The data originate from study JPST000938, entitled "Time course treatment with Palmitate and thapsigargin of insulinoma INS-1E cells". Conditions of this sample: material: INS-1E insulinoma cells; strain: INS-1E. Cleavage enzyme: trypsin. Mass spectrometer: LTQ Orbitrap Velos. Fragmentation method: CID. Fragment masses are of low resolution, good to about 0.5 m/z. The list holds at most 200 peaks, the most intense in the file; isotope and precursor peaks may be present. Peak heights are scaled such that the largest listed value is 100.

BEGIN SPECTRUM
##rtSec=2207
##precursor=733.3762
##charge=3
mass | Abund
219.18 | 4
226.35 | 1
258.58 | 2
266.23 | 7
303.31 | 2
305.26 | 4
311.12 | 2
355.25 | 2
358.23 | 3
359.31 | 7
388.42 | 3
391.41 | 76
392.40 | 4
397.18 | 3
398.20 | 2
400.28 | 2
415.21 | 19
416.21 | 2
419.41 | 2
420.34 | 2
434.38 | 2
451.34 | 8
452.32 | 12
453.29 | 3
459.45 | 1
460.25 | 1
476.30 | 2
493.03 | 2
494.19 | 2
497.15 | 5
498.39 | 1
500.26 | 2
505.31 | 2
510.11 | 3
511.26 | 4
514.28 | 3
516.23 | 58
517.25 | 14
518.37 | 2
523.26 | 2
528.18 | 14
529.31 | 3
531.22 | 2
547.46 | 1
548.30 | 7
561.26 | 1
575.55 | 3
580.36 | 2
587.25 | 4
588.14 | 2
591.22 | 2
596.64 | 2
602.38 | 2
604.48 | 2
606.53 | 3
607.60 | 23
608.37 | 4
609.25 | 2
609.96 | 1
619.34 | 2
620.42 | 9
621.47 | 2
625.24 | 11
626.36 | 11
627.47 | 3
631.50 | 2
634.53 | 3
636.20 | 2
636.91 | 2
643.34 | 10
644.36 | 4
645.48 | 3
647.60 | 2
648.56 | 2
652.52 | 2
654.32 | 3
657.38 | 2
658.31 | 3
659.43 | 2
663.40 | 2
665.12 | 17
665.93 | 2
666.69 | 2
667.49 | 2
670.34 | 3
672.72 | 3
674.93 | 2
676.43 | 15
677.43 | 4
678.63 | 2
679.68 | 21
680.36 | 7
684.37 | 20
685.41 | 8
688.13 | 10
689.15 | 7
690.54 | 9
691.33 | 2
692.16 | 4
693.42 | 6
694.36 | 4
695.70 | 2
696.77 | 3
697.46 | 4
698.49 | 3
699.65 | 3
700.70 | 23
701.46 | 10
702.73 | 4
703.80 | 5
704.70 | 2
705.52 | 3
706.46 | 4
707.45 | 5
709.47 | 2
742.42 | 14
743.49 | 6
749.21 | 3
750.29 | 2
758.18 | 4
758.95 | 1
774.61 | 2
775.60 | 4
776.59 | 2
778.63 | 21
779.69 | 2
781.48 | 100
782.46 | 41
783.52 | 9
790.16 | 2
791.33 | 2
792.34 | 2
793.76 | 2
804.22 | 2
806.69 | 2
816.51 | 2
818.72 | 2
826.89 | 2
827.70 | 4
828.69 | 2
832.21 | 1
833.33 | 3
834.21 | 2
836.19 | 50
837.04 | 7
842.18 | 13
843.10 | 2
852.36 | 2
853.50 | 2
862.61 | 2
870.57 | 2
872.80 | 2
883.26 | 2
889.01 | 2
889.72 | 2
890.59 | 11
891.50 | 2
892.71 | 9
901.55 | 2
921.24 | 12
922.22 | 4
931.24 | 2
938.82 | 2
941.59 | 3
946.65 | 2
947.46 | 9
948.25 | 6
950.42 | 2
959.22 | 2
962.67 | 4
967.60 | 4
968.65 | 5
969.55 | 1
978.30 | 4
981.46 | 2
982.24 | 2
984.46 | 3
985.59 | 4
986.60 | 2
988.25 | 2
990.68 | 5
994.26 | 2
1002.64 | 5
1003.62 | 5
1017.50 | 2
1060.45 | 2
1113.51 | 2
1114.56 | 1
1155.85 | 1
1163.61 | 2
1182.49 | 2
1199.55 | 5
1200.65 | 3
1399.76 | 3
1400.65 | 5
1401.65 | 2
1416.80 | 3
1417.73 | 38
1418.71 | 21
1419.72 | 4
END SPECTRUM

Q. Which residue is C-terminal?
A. Arginine (R)

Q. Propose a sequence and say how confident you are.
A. (ac)-SNNGLDVQDK(itraq8)PPAPPM(ox)R
Chance of being right: 0.99

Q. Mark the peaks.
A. 358.23: b3, 391.41: y7++, 415.21: b4, 416.21: b4 iso1, 516.23: y4, 517.25: y4 iso1, 528.18: b5, 529.31: b5 iso1, 587.25: y5, 588.14: y5 iso1, 607.60: y8++, 625.24: b6-H2O, 643.34: b6, 644.36: b6 iso1, 665.12: y9++, 684.37: y6, 685.41: y6 iso1, 690.54: y16+++, 742.42: b7, 743.49: b7 iso1, 778.63: y11++, 781.48: y7, 782.46: y7 iso1, 836.19: y12++, 842.18: b13++, 890.59: b14++, 892.71: y13++, 921.24: y14++, 985.59: b9, 986.60: b9 iso1, 1417.73: b10, 1418.71: b10 iso1

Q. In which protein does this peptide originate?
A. Serine/threonine-protein kinase PAK 1 (Pak1, P35465, Rattus norvegicus), residues 2 to 18; number of other genes with the same peptide: 1.

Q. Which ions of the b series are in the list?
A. b3, b4, b5, b6, b7, b9, b10, b13 and b14.